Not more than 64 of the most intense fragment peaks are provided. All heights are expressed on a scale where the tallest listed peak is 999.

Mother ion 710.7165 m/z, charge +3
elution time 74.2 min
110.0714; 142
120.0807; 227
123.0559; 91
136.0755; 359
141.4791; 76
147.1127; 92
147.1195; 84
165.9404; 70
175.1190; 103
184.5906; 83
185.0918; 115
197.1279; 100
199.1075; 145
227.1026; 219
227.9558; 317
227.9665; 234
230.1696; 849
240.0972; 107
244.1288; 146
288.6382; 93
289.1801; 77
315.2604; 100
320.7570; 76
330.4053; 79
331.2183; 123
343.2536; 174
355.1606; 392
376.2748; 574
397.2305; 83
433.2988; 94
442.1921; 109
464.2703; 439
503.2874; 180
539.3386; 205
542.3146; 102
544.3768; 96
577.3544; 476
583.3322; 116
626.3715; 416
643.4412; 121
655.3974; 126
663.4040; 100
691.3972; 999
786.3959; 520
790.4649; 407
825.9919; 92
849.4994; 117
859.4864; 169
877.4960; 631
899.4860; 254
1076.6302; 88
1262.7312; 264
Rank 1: (+229.16)-SFINVSPEQIC(+57.02)SYK(+229.16)
Estimated confidence: 99%
Calculated monoisotopic mass: 2129.1233 Da | Bonds covered: 10 of 13 | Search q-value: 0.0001 | Precursor neutral mass: 2129.128 Da | Residues whose order the peaks leave open: S1-F2, P7-Q9
Assigned peaks:
- 376.2748: y1
- 539.3386: y2
- 626.3715: y3
- 786.3959: y4
- 899.4860: y5
- 464.2703: b2
- 577.3544: b3
- 691.3972: b4
- 790.4649: b5
- 877.4960: b6
- 859.4864: b6-H2O
- 663.4040: a4
- 849.4994: a6
- 185.0918: SP internal
- 199.1075: PE-CO internal
- 227.1026: PE internal
- 355.1606: PEQ internal
- 442.1921: SPEQ internal
- 120.0807: immonium F
- 136.0755: immonium Y
- 230.1696: cleaved tag

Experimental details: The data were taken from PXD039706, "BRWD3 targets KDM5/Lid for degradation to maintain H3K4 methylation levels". The biological source of the sample is Drosophila melanogaster. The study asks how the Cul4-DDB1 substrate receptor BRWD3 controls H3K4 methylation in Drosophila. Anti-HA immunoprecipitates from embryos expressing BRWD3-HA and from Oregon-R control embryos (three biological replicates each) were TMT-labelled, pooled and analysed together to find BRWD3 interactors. Sample conditions: material: embryos; time: 18-24 h after egg laying; extract: anti-HA immunoprecipitation; mixed conditions: BRWD3-HA IP and Oregon-R control IP, 3 replicates each. The enzyme used for digestion was trypsin. The spectra come from Orbitrap Fusion, and fragmentation was by HCD.